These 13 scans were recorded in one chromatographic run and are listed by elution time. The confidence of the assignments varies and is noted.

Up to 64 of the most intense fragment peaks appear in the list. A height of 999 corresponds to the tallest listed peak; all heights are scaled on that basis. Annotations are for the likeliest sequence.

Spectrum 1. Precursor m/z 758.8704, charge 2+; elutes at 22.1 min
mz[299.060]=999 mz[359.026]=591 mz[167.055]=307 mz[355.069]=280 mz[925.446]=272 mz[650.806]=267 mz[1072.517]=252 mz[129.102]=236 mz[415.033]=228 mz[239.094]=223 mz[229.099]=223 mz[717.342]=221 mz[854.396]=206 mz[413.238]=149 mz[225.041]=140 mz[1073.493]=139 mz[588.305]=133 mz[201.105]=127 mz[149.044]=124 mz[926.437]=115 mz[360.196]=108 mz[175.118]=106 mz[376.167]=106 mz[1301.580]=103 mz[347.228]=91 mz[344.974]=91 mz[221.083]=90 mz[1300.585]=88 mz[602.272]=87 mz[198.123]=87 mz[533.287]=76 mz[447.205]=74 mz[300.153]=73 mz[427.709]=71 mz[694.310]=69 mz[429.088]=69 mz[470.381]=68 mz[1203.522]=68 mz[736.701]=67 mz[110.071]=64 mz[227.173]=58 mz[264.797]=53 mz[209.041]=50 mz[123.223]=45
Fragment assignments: 110.071 is Imm-H; 175.118 is y_1; 198.123 is b_2-H2O; 360.196 is y_3; 376.167 is PMF internal; 427.709 is y_7++; 447.205 is PMFA internal; 588.305 is y_5; 602.272 is y_10++; 650.806 is y_11++; 694.310 is y_12++; 717.342 is y_6; 854.396 is y_7; 925.446 is y_8; 1072.517 is y_9; 1300.585 is y_11; 1301.580 is y_11 iso1
Best match: KSPMFAHEVEGQR as its M+1 isotope, probability 0.99
Molecular formula: C65H102N20O20S
From protein: UTP--glucose-1-phosphate uridylyltransferase (galU, A0A0K2GG59)
Order not shown by the fragments: V9-E10, G11-Q12

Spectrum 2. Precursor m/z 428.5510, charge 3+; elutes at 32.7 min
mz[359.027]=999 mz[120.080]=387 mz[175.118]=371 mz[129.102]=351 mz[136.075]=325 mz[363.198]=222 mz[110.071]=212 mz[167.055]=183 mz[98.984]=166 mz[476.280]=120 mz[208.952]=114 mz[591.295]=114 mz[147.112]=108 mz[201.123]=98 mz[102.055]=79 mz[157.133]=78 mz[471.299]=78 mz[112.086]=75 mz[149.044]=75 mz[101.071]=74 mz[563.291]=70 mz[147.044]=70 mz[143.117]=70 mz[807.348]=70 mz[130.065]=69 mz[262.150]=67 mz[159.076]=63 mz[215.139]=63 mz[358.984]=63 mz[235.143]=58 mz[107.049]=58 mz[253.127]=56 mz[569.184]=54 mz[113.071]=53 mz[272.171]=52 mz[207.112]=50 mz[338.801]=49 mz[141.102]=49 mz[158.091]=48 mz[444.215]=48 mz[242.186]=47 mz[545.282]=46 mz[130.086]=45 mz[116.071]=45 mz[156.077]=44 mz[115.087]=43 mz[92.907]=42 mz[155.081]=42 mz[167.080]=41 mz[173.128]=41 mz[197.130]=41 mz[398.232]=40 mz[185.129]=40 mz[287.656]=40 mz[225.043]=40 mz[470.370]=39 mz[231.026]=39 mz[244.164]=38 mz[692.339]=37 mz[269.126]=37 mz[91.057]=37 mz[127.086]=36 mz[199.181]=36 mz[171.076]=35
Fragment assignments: 102.055 is a_1; 112.086 is Imm-R-NH3; 120.080 is Imm-F; 158.091 is y_1-NH3; 175.118 is y_1; 262.150 is y_2; 269.126 is b_2-NH3; 363.198 is y_3; 444.215 is b_4; 476.280 is y_4; 563.291 is a_5; 591.295 is b_5; 692.339 is b_6; 807.348 is b_7
Best match: ERASFTDLTSR as its M+1 isotope, probability 0.99
Molecular formula: C53H87N17O20
From protein: Putative CRISPR-associated protein Cas8a1/Csx13 (NITMOv2_1505, A0A0K2GAE4)
Order not shown by the fragments: E1-S4

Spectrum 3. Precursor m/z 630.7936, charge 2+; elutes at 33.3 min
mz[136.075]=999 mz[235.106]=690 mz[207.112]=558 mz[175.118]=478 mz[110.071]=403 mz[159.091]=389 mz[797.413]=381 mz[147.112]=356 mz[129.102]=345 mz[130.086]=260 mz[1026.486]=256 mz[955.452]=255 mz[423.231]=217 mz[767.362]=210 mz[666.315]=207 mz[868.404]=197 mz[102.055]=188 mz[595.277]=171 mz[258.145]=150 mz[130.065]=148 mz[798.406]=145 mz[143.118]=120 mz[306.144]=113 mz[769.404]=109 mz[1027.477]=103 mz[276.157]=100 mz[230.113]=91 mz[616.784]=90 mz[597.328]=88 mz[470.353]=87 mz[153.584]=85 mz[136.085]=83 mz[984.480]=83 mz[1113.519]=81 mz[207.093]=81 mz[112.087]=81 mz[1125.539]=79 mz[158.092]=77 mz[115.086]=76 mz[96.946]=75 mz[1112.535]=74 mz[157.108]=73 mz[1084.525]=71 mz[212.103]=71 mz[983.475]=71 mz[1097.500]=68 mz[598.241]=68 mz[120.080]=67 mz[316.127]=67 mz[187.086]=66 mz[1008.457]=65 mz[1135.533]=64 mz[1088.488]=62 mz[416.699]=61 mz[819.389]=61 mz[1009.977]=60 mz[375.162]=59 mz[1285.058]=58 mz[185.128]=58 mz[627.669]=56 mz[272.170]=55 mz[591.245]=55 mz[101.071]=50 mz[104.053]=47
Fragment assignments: 112.087 is Imm-R-NH3; 120.080 is Imm-F; 136.075 is Imm-Y; 157.108 is y_1-H2O; 158.092 is y_1-NH3; 175.118 is y_1; 207.112 is a_2; 212.103 is AAS-H2O internal; 230.113 is AAS internal; 235.106 is b_2; 306.144 is b_3; 375.162 is b_4-H2O; 423.231 is y_3; 595.277 is b_6; 666.315 is b_7; 767.362 is y_7; 868.404 is y_8; 955.452 is y_9; 1008.457 is y_10-H2O; 1026.486 is y_10
Best match: YAASTTAGDFTR, probability 0.99
Molecular formula: C54H81N15O20
From protein: Lipoprotein (NITMOv2_3178, A0A0K2GG27)
Specificity: one end was not made by the enzyme
Order not shown by the fragments: Y1-A2, G8-D9, F10-T11

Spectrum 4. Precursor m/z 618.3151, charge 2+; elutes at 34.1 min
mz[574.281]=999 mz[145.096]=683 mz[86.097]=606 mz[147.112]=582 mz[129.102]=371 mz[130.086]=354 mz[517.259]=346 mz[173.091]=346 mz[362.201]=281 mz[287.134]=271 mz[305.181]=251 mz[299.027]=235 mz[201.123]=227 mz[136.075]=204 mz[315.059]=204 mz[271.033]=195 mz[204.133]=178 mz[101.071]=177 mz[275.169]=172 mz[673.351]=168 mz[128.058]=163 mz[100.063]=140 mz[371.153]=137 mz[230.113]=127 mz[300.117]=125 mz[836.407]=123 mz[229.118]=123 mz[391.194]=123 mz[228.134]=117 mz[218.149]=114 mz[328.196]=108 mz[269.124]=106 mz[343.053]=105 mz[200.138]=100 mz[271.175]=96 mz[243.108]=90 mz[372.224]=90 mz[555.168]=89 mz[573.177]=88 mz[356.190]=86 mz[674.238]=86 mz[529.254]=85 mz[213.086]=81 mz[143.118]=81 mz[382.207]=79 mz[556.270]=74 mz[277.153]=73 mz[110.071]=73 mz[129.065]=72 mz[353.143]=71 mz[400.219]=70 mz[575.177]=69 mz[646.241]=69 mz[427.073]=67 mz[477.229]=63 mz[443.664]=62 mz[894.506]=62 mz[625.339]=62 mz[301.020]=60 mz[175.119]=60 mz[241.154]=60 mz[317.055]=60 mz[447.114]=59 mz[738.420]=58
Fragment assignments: 86.097 is Imm-L/I; 101.071 is AG-CO internal; 129.065 is AG internal; 129.102 is y_1-H2O; 130.086 is y_1-NH3; 136.075 is Imm-Y; 145.096 is a_2; 147.112 is y_1; 173.091 is b_2; 200.138 is y_2-H2O; 201.123 is y_2-NH3; 218.149 is y_2; 228.134 is GGI internal; 230.113 is b_3; 269.124 is b_4-H2O; 277.153 is IY internal; 287.134 is b_4; 305.181 is y_3; 372.224 is a_5; 382.207 is b_5-H2O; 391.194 is GGIY internal; 400.219 is b_5; 477.229 is y_4; 556.270 is y_5-H2O; 574.281 is y_5; 673.351 is y_6; 836.407 is y_7
Best match: TAGGIYVPD[Carbamidomethyl]SAK, probability 0.70

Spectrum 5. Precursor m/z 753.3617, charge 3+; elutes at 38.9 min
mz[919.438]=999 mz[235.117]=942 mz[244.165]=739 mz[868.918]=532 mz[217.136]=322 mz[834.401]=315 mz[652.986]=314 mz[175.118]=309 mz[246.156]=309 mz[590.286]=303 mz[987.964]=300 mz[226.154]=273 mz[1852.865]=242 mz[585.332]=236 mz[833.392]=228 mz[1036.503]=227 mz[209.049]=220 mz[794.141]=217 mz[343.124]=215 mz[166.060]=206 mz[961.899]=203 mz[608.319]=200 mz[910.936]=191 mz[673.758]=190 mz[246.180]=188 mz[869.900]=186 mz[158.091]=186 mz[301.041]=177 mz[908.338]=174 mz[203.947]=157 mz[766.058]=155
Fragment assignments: 158.091 is a_2; 175.118 is y_1; 833.392 is y_14++; 868.918 is y_15++; 910.936 is y_16-NH3++; 919.438 is y_16++; 987.964 is y_17++; 1036.503 is y_18++
Best match: NAPHTASAVTANEWERPYSR as its M+1 isotope, probability 0.90
Molecular formula: C97H145N31O32
From protein: Glycine dehydrogenase (decarboxylating) (gcvP, A0A0K2G6R6)
Order not shown by the fragments: N1-A2, S7-S19

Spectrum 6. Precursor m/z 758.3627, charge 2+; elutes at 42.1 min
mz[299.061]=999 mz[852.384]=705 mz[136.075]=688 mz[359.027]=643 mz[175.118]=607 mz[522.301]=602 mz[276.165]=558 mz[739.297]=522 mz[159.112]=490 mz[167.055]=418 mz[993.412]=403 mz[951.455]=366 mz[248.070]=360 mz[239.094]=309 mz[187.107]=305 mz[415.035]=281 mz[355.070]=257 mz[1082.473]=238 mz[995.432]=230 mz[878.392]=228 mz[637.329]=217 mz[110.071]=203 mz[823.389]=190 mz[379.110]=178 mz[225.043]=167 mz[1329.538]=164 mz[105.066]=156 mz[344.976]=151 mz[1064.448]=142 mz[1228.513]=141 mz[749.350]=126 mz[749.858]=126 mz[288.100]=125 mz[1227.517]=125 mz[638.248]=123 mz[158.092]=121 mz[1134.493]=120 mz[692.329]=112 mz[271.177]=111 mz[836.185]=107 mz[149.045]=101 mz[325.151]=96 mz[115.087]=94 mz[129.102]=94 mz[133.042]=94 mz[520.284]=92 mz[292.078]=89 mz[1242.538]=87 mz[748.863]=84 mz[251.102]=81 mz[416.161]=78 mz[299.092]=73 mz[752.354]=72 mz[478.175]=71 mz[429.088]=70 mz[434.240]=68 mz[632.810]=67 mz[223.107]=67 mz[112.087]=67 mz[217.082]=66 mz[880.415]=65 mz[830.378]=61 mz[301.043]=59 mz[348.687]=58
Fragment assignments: 112.087 is Imm-R-NH3; 136.075 is Imm-Y; 158.092 is y_1-NH3; 175.118 is y_1; 223.107 is a_2; 251.102 is b_2; 271.177 is y_2-NH3; 434.240 is y_3-NH3; 520.284 is b_4; 522.301 is y_4; 632.810 is y_11++; 637.329 is y_5; 692.329 is b_6; 748.863 is precursor-H2O++; 749.350 is precursor-NH3++; 749.858 is precursor-NH3++ iso1; 752.354 is y_6; 823.389 is y_7; 878.392 is b_8; 993.412 is b_9; 995.432 is y_9; 1064.448 is b_10; 1134.493 is y_10-NH3; 1227.517 is b_11; 1228.513 is b_11 iso1
Best match: YSIRGDADDAYIR as its M+1 isotope, probability 0.99
Molecular formula: C65H99N19O23
From protein: Cell division protein ZapA (NITMOv2_4172, A0A0K2GIV8)
Order not shown by the fragments: Y1-S2, I3-R4, G5-D6

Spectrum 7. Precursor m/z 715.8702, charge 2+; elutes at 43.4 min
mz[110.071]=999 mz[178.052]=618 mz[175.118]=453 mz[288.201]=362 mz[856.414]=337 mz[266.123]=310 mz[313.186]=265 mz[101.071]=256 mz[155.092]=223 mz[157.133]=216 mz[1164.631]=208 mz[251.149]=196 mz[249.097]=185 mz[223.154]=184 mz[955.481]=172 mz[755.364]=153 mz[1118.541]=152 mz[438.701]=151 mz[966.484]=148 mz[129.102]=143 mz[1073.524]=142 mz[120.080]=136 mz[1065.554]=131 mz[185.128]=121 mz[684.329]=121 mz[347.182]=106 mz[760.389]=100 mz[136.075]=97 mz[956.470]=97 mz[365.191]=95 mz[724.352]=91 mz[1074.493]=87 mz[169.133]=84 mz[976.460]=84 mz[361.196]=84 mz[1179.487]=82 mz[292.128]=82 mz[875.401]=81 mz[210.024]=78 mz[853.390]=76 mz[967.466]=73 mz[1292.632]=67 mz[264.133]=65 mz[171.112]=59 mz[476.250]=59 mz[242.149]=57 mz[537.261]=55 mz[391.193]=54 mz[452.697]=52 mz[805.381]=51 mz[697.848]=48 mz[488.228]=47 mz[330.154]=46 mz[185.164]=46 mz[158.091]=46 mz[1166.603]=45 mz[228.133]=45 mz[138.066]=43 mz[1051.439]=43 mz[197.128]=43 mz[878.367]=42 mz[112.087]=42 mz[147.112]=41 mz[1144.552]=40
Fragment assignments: 101.071 is Imm-Q; 110.071 is Imm-H; 112.087 is Imm-R-NH3; 136.075 is Imm-Y; 158.091 is y_1-NH3; 175.118 is y_1; 249.097 is b_2-NH3; 266.123 is b_2; 347.182 is b_3-H2O; 365.191 is b_3; 724.352 is y_6; 760.389 is b_7-NH3; 966.484 is y_8; 1065.554 is y_9; 1164.631 is y_10
Best match: HQVVLEAYSIDR as its M+1 isotope, probability 0.90
Molecular formula: C63H100N18O20
From protein: Sulfatase-modifying factor enzyme-like domain-containing protein (NITMOv2_0132, A0A0K2G7I8)
Order not shown by the fragments: H1-Q2, L5-E6, A7-D11

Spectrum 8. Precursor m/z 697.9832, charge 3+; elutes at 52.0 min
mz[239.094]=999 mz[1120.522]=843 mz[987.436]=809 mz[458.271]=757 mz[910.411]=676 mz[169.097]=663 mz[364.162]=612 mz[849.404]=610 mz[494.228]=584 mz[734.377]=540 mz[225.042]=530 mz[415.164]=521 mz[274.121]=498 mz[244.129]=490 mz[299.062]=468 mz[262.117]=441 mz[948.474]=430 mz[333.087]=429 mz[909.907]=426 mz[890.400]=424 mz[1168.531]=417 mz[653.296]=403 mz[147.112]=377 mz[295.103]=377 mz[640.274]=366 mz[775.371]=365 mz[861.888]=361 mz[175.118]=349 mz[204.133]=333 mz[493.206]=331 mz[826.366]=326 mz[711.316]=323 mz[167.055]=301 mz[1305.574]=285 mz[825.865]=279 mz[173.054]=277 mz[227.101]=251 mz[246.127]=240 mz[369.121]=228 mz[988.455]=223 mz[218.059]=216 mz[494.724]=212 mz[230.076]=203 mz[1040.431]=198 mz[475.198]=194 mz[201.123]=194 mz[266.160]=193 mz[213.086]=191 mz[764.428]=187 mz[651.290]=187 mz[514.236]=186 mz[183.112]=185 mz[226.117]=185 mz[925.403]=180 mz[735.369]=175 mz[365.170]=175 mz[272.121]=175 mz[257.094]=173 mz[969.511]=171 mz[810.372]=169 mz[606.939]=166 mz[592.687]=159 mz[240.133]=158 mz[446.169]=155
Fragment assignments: 147.112 is y_1; 173.054 is b_2; 204.133 is y_2; 244.129 is a_3; 272.121 is b_3; 364.162 is y_3; 415.164 is PAMD internal; 475.198 is y_4-H2O; 493.206 is y_4; 606.939 is y_16+++; 640.274 is y_5; 651.290 is PAMDVH internal; 653.296 is y_11++; 711.316 is y_6; 810.372 is y_7; 825.865 is y_14++; 826.366 is y_14++ iso1; 909.907 is y_16++; 910.411 is y_16++ iso1; 925.403 is y_8; 1040.431 is y_9; 1168.531 is y_10; 1305.574 is y_11
Best match: N[Deamidated]GVPAMDVHKDDVAFEC[Carbamidomethyl]GK as its M+2 isotope, probability 0.90
Molecular formula: C88H136N24O31S2
From protein: Dihydroxy-acid dehydratase (ilvD, A0A0K2GGT9)
Order not shown by the fragments: N1-G2, P4-A5, M6-V8

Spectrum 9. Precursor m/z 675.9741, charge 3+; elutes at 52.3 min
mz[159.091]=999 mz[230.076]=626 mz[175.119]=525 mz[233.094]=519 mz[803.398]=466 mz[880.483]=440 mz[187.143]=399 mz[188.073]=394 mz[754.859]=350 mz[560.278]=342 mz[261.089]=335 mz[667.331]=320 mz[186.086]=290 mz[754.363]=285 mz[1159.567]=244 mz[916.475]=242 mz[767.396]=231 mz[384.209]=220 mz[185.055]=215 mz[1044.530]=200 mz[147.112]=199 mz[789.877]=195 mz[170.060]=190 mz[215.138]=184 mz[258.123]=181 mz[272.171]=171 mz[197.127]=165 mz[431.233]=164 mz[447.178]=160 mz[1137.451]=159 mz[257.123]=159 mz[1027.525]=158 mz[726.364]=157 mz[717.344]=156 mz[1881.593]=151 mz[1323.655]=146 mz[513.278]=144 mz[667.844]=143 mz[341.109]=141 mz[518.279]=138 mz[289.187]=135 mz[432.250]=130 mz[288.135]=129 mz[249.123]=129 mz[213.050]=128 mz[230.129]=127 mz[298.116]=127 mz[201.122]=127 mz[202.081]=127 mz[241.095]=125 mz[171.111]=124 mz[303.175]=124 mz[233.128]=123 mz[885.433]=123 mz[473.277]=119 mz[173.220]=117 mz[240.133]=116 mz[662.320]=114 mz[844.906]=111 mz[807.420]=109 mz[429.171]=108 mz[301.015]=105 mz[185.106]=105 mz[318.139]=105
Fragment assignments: 159.091 is Imm-W; 175.119 is y_1; 233.094 is a_2; 257.123 is AGQ internal; 261.089 is b_2; 303.175 is y_2; 431.233 is y_3; 560.278 is y_4; 717.344 is y_11-NH3++; 754.363 is y_12++; 754.859 is y_12++ iso1; 789.877 is y_13++; 803.398 is y_6; 916.475 is y_7; 1027.525 is y_8-NH3; 1044.530 is y_8; 1159.567 is y_9
Best match: MEWAGQYDQLKDEQQR as its M+1 isotope, probability 0.99
Molecular formula: C86H129N25O30S
From protein: Putative Heavy metal efflux pump, CzcA family, Acriflavine resistance protein B (NITMOv2_2410, A0A0K2GCY9)
Order not shown by the fragments: M1-E2, G5-Y7, K11-D12

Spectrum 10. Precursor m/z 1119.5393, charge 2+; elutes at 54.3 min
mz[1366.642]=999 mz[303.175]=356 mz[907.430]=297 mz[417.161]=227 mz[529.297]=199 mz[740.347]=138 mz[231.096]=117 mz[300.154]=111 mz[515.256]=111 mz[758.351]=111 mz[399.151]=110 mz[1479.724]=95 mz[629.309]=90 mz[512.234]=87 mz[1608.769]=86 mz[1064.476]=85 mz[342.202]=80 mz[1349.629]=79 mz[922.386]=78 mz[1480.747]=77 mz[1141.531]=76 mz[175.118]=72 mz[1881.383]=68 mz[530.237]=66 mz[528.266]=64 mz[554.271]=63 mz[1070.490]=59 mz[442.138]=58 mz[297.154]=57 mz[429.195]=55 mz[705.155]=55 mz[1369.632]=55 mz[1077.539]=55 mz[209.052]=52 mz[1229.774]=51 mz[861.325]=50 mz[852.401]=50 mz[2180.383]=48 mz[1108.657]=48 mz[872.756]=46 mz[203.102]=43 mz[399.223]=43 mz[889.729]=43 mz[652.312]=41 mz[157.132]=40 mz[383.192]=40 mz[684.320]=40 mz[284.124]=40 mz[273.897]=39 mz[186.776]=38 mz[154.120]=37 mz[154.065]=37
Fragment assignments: 175.118 is y_1; 203.102 is a_2; 231.096 is b_2; 297.154 is PQA internal; 300.154 is GEI internal; 303.175 is y_2; 342.202 is EIV internal; 399.151 is b_4-H2O; 399.223 is GEIV internal; 417.161 is b_4; 429.195 is EGEI internal; 512.234 is b_5-H2O; 515.256 is y_4; 530.237 is b_5; 629.309 is b_6; 652.312 is y_5; 740.347 is b_7-H2O; 758.351 is b_7; 907.430 is y_8; 1070.490 is y_9; 1141.531 is y_10; 1349.629 is y_12-NH3; 1366.642 is y_12; 1479.724 is y_13; 1608.769 is y_14
Best match: TEGEIVEIPQAYPASHPDQR as its M+1 isotope, probability 0.99
Molecular formula: C97H149N27O34
From protein: Trigger factor (tig, A0A0K2G6S9)
Order not shown by the fragments: T1-E2, G3-E4, P9-Q10, P13-S15, P17-D18

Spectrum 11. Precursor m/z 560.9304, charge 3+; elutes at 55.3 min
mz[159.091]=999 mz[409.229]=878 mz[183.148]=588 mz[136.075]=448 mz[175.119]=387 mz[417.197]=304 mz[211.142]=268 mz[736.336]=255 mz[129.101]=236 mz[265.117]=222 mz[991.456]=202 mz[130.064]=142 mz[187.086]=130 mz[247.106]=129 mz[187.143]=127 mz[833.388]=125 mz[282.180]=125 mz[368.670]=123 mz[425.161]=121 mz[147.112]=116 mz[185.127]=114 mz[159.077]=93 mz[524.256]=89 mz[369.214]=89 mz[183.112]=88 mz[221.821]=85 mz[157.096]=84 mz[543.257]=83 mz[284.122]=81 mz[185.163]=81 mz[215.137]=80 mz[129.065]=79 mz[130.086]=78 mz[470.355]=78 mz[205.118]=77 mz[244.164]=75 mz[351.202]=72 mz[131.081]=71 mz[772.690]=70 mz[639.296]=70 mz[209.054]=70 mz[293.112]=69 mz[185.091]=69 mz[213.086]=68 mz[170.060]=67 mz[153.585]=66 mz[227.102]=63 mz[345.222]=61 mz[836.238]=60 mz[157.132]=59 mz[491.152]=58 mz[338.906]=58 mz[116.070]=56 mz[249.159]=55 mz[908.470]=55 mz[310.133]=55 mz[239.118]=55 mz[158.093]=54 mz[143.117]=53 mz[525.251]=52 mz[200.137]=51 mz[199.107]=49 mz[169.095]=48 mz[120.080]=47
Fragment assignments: 131.081 is AS-CO internal; 136.075 is Imm-Y; 157.096 is SP-CO internal; 157.132 is IA-CO internal; 158.093 is y_1-NH3; 159.077 is AS internal; 159.091 is Imm-W; 175.119 is y_1; 183.148 is PI-CO internal; 185.091 is SP internal; 185.127 is IA internal; 205.118 is y_3++; 211.142 is PI internal; 213.086 is PD internal; 265.117 is a_2; 282.180 is PIA internal; 293.112 is b_2; 368.670 is y_6++; 369.214 is PIAS internal; 409.229 is y_3; 417.197 is y_7++; 524.256 is y_4; 736.336 is y_6; 833.388 is y_7; 991.456 is y_9
Best match: EYWPIASPPDDPHR as its M+1 isotope, probability 0.99
Molecular formula: C77H106N20O23
From protein: Phosphodiesterase/alkaline phosphatase D (NITMOv2_0926, A0A0K2G8U6)
Order not shown by the fragments: E1-Y2, W3-I5, A6-S7, P9-D10, P12-H13

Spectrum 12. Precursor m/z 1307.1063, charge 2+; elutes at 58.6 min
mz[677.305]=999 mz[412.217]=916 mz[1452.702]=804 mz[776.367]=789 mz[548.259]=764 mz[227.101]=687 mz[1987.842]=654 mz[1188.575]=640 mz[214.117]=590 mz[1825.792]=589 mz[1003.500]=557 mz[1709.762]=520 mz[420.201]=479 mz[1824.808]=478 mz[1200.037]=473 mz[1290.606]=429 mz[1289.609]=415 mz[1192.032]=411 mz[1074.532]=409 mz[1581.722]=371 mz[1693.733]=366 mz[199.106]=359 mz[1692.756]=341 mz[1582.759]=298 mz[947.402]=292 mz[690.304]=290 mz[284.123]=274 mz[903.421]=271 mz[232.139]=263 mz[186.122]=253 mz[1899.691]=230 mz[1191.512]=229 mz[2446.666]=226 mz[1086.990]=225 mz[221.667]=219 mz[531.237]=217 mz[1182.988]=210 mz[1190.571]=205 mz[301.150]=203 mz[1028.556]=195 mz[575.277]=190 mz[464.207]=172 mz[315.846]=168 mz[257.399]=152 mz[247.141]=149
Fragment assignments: 186.122 is a_2; 199.106 is PE-CO internal; 214.117 is b_2; 227.101 is PE internal; 232.139 is y_2; 284.123 is PEG internal; 412.217 is PEGK internal; 420.201 is y_4; 531.237 is y_5-NH3; 548.259 is y_5; 575.277 is PEGKY internal; 677.305 is y_6; 690.304 is PEGKYD internal; 776.367 is y_7; 903.421 is b_8; 1003.500 is y_9; 1074.532 is y_10; 1086.990 is y_19++; 1188.575 is y_11; 1191.512 is y_21-NH3++; 1200.037 is y_21++; 1289.609 is y_12; 1290.606 is y_12 iso1; 1452.702 is y_13; 1581.722 is y_14; 1692.756 is y_15-NH3; 1709.762 is y_15; 1824.808 is y_16; 1987.842 is y_17
Best match: VNPEGKYDQEYTNANIVEQGMGR as its M+1 isotope, probability 0.99
Molecular formula: C110H170N32O40S
From protein: Putative monohem cytochrome c (NITMOv2_3641, A0A0K2GGE8)
Order not shown by the fragments: V1-N2, P3-E4, G5-K6, N15-I16, G20-M21, G22-R23

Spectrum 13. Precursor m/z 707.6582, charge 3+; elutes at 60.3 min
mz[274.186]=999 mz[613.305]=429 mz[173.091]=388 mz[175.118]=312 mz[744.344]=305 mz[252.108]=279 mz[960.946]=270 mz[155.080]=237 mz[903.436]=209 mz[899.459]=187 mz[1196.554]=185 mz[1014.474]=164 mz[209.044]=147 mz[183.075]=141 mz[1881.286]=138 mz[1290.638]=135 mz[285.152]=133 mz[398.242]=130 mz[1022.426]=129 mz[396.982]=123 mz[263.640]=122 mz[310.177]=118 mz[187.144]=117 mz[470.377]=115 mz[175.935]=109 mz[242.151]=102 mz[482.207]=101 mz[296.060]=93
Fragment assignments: 173.091 is a_2; 175.118 is y_1; 183.075 is b_2-H2O; 242.151 is GAL internal; 263.640 is y_4++; 274.186 is y_2; 613.305 is y_5; 744.344 is y_6; 903.436 is y_16++; 960.946 is y_17++; 1022.426 is y_8; 1196.554 is b_12-H2O
Best match: EAN[Deamidated]GALRGTVEDYMSHDVR, probability 0.90
Molecular formula: C87H137N27O33S
From protein: CBS domain-containing protein (NITMOv2_1283, A0A0K2G9R5)
Order not shown by the fragments: E1-A2, G4-E11, D12-Y13, H16-D17

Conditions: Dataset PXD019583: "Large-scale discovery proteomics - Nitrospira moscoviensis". The sample was taken from Nitrospira moscoviensis. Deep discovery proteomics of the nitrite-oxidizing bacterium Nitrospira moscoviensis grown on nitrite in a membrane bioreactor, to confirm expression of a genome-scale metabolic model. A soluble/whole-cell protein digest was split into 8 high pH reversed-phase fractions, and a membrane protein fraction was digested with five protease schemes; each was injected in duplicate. Sample details: run type: fraction series; strain: M-1; genome: NZ_CP011801.1; material: cells; medium: NOB mineral salts medium with nitrite; setting: membrane bioreactor, steady state; extract: soluble protein fraction, high pH reversed-phase fractionated; fraction: high pH fraction 3. The peptides result from digestion with trypsin. The spectra were recorded on Q Exactive.